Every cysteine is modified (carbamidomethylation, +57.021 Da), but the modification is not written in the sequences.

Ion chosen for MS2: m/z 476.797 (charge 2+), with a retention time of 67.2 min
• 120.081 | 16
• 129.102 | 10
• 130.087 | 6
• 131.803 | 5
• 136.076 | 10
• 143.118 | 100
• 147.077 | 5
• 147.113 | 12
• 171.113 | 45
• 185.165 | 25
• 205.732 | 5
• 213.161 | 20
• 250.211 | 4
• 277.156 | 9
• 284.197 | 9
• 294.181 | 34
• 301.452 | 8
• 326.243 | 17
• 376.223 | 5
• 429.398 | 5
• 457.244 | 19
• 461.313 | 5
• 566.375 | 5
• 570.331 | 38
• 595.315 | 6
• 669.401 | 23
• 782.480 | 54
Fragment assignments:
y1 147.113
y2 294.181
y3 457.244
y4 570.331
y5 669.401
y6 782.480
b2 171.113
b3 284.197
y1-H2O 129.102
y1-NH3 130.087
y2-NH3 277.156
a2 143.118
VL-CO internal 185.165
VL internal 213.161
LVL internal 326.243
VLY internal 376.223
immonium F 120.081
immonium Y 136.076
Suggested sequence: AVLVLYFK [very strong, 99%]
Modified residues: none; Elemental formula: C49H77N9O10; Share of listed intensity explained: 90%; Cleavages seen: 6 of 7; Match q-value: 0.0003; From protein: Solute carrier family 15 member 1b isoform X1 (slc15a1b, A0AC58JSS5); Residues: 67-74

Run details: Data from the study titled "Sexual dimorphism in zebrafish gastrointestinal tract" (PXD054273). Taxon: Danio rerio. Sample details: material: gastrointestinal tract. Protein digestion was performed with trypsin. Instrument: Q Exactive HF; fragmentation: HCD.